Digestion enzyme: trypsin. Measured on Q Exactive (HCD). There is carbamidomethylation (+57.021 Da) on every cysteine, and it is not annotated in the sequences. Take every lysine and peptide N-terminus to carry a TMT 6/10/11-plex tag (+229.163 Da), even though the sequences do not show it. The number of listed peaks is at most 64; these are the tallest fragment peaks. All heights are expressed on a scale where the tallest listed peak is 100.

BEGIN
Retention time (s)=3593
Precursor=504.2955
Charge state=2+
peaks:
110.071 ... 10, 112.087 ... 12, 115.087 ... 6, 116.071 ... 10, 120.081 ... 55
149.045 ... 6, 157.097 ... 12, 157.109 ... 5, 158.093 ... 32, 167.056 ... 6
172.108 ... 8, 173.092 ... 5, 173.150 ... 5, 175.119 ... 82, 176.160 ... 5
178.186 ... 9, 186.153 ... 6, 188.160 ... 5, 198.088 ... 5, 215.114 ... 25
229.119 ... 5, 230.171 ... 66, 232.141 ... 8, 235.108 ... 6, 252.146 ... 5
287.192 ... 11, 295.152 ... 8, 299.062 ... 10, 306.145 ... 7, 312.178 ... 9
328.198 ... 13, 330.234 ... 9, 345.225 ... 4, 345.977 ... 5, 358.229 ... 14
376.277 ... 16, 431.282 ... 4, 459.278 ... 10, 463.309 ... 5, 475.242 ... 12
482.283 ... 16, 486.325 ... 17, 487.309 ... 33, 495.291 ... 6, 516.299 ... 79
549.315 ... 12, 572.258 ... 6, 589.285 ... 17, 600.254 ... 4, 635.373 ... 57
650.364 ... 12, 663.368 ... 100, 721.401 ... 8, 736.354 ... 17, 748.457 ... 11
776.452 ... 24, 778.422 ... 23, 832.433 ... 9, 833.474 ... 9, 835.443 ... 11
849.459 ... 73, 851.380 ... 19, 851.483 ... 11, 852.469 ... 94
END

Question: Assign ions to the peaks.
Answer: imm. R-NH3 = 112.087 | imm. F = 120.081 | y1-H2O = 157.109 | y1-NH3 = 158.093 | int(AT) = 173.092 | y1 = 175.119 | y2-NH3 = 215.114 | intact tag = 230.171 | y2 = 232.141 | b1 = 287.192 | int(TGF) = 306.145 | y3-NH3 = 328.198 | a2 = 330.234 | y3 = 345.225 | b2 = 358.229 | a3 = 431.282 | b3 = 459.278 | precursor-H2O(2+) = 495.291 | b4 = 516.299 | y5 = 549.315 | a5 = 635.373 | y6 = 650.364 | b5 = 663.368 | y7 = 721.401 | a6 = 748.457 | b6 = 776.452 | b7 = 833.474

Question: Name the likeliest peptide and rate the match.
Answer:
* GATGFLGR [99%]

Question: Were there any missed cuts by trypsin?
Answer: Missed sites: 0.

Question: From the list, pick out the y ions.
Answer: y1, y2, y3, y5, y6 and y7.